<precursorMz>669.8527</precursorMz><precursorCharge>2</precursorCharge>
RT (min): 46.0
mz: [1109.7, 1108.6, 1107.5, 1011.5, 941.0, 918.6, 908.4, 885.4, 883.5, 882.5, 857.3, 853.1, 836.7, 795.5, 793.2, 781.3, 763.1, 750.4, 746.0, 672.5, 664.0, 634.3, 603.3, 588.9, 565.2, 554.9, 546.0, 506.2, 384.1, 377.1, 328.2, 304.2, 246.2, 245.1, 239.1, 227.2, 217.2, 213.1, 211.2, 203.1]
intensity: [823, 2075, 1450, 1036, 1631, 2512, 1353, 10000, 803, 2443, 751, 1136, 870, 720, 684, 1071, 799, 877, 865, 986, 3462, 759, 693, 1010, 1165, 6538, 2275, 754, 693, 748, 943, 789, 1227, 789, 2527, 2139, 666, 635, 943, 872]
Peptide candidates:
- ETPETFQFIVK (confidence 0.99)
Mods: none
Calculated monoisotopic mass: 1337.6867 Da
Explained intensity: 34%
Cleavages seen: 6 of 10
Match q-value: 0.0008
Protein match: UPF0759 protein YunF (yunF, O32135)
Position in protein: 57-67
Protein's organism: Bacillus subtilis
Stretches of unproven order: E1-T2, Q7-I9, V10-K11
Peaks accounted for:
203.1 → a2
213.1 → b2-H2O
246.2 → y2
328.2 → b3
546.0 → y9-H2O²⁺
554.9 → y9²⁺
634.3 → y5
781.3 → y6
882.5 → y7
883.5 → y7 M+1
1011.5 → y8
1108.6 → y9
1109.7 → y9 M+1

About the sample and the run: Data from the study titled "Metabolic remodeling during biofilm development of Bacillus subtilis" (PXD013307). This one is from Bacillus subtilis subsp. subtilis NCIB 3610 = ATCC 6051 = DSM 10. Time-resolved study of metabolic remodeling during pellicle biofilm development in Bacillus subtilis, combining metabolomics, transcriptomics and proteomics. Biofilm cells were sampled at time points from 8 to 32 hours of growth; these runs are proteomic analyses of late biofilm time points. Conditions of this sample: strain: NCIB 3610; material: pellicle biofilm cells; time: 28 h. The proteins were cleaved with trypsin. Fragmented by HCD. MS2 resolution: low (0.5 m/z tolerance).